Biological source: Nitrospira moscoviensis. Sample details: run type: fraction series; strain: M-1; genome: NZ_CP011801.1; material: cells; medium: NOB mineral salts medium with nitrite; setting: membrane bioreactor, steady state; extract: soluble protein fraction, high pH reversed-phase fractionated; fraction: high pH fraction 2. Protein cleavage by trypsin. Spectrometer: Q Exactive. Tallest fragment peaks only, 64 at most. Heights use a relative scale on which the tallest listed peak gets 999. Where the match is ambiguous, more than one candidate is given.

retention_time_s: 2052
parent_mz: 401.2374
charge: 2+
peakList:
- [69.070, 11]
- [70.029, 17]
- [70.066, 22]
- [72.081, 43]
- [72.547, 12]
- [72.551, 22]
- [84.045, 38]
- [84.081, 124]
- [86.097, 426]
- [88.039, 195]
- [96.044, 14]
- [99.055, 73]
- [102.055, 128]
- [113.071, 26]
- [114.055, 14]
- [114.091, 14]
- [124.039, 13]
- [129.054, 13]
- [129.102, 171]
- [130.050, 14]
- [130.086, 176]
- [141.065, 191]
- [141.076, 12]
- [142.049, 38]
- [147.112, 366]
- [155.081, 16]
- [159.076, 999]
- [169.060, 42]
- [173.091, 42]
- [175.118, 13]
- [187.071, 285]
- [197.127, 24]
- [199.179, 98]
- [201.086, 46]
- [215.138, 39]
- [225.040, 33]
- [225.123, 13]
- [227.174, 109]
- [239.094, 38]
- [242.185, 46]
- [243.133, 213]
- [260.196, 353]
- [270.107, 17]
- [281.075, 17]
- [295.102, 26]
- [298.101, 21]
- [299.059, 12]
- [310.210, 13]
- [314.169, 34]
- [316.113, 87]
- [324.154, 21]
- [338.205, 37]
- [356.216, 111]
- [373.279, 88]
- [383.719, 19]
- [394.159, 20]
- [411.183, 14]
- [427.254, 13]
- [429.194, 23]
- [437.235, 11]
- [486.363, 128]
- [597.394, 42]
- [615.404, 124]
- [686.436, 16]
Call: DAELIIK
Chance of being right: 99%
Modifications: none
Elemental formula: C36H64N8O12
Calculated monoisotopic mass: 800.4644 Da
Error: -5.1 ppm
Bond coverage: 6 of 6
From protein: Putative Cell division protein DivIVA (NITMOv2_0633, A0A0K2G888)
Species: Nitrospira moscoviensis
Order not shown by the fragments: none
Peak labels: 84.045 is Imm-E-H2O, 84.081 is Imm-K-NH3, 86.097 is Imm-L/I, 88.039 is a_1, 102.055 is Imm-E, 129.102 is y_1-H2O, 130.086 is y_1-NH3, 147.112 is y_1, 159.076 is a_2, 169.060 is b_2-H2O, 173.091 is int(AE-CO), 187.071 is b_2, 199.179 is int(LI-CO), 201.086 is int(AE), 215.138 is int(EL-CO), 225.123 is int(EL-H2O), 227.174 is int(LI), 242.185 is y_2-H2O, 243.133 is int(EL), 260.196 is y_2, 298.101 is b_3-H2O, 314.169 is int(AEL), 316.113 is b_3, 338.205 is int(ELI-H2O), 356.216 is int(ELI), 373.279 is y_3, 411.183 is b_4-H2O, 427.254 is int(AELI), 429.194 is b_4, 486.363 is y_4, 597.394 is y_5-H2O, 615.404 is y_5, 686.436 is y_6